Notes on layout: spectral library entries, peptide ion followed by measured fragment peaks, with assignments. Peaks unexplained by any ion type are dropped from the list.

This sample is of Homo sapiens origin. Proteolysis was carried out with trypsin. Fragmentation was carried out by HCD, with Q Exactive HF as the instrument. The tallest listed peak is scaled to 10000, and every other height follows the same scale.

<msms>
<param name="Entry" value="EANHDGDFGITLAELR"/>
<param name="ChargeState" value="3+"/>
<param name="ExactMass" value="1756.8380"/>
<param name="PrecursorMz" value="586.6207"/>
<mzs>488.28 702.41 943.35 601.37 120.08 288.20 187.14 175.12 215.14 721.25 417.24 739.26 925.34 1056.44 143.12 1139.47 110.07 815.50 271.18 173.09 872.51 197.13 102.05 185.13 201.09 301.18 549.20 567.21 158.09 570.24 868.32 171.11 452.19 472.18 157.13</mzs>
<intensities>10000 9897 6709 5708 4749 4648 4368 2373 2194 2028 2015 1871 1787 1251 1193 1128 980 796 786 670 643 612 574 558 549 537 533 523 511 487 446 428 414 412 397</intensities>
<annotation>"y4" "y6" "b9" "y5" "immonium F" "y2" "IT-CO internal" "y1" "IT internal" "b7-H2O" "y3" "b7" "b9-H2O" "b10" "GI-CO internal" "b11-H2O" "immonium H" "y7" "y2-NH3" "a2" "y8" "IT-H2O internal" "a1" "LA internal" "b2" "y5 2+" "b5-H2O" "b5" "y1-NH3" "b11-H2O 2+" "b8-H2O" "GI internal" "b4" "b9 2+" "LA-CO internal"</annotation>
</msms>
Match probability: 99%